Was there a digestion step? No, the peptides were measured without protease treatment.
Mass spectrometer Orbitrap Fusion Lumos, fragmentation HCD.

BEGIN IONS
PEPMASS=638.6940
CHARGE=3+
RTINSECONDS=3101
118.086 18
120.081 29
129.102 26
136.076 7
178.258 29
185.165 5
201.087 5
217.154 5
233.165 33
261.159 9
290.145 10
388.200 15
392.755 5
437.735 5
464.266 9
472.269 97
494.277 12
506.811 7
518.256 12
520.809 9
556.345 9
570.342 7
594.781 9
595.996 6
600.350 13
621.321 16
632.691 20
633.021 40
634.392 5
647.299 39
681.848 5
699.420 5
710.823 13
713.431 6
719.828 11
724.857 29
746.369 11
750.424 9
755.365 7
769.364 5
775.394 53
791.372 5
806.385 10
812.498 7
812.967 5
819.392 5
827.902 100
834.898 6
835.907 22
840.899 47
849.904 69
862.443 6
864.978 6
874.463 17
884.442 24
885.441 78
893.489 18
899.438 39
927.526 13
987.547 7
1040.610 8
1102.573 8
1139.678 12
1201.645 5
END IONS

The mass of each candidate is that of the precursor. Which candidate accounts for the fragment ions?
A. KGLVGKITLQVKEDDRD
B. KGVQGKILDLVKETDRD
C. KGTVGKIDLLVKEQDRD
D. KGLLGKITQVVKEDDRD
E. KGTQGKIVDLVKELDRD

E, KGTQGKIVDLVKELDRD.

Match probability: 99%
Peak labels: 290.15: y2 | 388.20: y6^2 | 437.74: y7^2 | 464.27: b9^2 | 494.28: y8^2 | 518.26: y4 | 520.81: b10^2 | 570.34: b11^2 | 596.00: y16^3 | 600.35: b6 | 632.69: parent-H2O^3 | 633.02: parent-NH3^3 | 634.39: b12^2 | 647.30: y5 | 713.43: b7 | 750.42: y13^2 | 775.39: y6 | 812.50: b8 | 812.97: b15^2 | 864.98: y15^2 | 874.46: y7 | 893.49: y16^2 | 927.53: b9 | 987.55: y8 | 1040.61: b10 | 1102.57: y9 | 1139.68: b11 | 1201.65: y10